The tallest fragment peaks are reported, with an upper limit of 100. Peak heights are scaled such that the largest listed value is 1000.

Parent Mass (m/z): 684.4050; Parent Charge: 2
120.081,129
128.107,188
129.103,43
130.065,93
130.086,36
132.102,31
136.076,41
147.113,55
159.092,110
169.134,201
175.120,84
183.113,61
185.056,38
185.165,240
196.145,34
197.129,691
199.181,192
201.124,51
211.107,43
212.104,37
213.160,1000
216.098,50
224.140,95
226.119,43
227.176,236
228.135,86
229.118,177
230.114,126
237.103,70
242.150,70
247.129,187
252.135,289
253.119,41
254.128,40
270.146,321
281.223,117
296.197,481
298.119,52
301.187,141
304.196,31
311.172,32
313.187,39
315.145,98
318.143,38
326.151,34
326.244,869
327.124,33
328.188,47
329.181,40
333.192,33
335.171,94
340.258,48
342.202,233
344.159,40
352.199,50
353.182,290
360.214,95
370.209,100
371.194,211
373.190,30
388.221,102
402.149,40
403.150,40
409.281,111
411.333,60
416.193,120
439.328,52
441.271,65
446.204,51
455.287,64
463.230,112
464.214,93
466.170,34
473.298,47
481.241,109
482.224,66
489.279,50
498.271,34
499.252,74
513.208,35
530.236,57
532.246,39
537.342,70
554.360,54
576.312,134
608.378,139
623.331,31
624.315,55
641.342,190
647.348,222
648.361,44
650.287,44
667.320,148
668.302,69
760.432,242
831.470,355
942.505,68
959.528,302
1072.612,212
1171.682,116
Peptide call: (+26)-VAVLQALASTVNR
Reliability: 85%
Next best: another sequence or form (15%)
Calculated monoisotopic mass: 1366.7932 Da | Error: +1.6 ppm | Backbone bonds with an ion: 9 of 12 | Organism: Homo sapiens | Precursor neutral mass: 1366.795 Da | Order not shown by the fragments: V1-A2, T10-N12
Assignments: {"175.120": "y1", "489.279": "y4", "576.312": "y5", "647.348": "y6", "760.432": "y7", "831.470": "y8", "959.528": "y9", "1072.612": "y10", "1171.682": "y11", "197.129": "b2", "296.197": "b3", "409.281": "b4", "537.342": "b5", "608.378": "b6", "942.505": "y9-NH3", "169.134": "a2", "313.187": "int LQA"}

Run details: Taxonomy: Homo sapiens. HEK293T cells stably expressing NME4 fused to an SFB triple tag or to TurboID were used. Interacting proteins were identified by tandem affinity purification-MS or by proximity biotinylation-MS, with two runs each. The sample: strain: HEK293T; material: cells; treatment: bait: NME4. The digesting enzyme was trypsin. Fragmentation by HCD; spectra measured on Q Exactive HF.